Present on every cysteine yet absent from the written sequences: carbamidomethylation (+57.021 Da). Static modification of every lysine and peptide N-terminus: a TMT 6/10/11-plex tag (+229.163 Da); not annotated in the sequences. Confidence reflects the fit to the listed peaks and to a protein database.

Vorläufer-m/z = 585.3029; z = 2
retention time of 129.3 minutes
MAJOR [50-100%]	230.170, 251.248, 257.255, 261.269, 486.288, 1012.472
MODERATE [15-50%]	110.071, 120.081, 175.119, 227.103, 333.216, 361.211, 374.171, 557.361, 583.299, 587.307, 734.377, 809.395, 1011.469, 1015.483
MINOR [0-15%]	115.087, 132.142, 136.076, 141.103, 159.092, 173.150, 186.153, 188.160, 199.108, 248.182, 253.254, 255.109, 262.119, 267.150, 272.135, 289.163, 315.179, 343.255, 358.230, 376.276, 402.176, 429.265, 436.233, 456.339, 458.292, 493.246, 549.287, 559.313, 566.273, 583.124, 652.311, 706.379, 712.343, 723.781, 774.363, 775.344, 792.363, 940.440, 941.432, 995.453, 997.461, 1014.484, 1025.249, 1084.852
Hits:
1. MPEFFNR	0.99
Molecular formula: C51[13C]4H81N12[15N]O13S
Precursor error: +0.9 ppm
Share of listed intensity explained: 38%
From protein: Argininosuccinate synthase (MGAL_10B048083, A0A8B6HSX4)
Position in protein: 148-154
Neutral mass: 1168.591 Da
Order not shown by the fragments: none
Interpreted peaks: 175.119: y1, 289.163: y2, 436.233: y3, 583.299: y4, 712.343: y5, 809.395: y6, 361.211: b1, 587.307: b3, 734.377: b4, 272.135: y2-NH3, 566.273: y4-NH3, 792.363: y6-NH3, 333.216: a1, 559.313: a3, 706.379: a4, 374.171: PEF internal, 120.081: F immonium, 230.170: intact tag

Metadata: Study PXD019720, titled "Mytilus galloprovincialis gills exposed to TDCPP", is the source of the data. Species of origin: Mytilus galloprovincialis. Conditions of this sample: run type: fraction series; material: gills; mixed conditions: control, solvent control (acetone) and TDCPP 10 µg/L at 7 and 28 days; extract: high pH reversed-phase peptide fraction; fraction: fraction 7. The protease used was trypsin. The instrument used was LTQ Orbitrap Elite.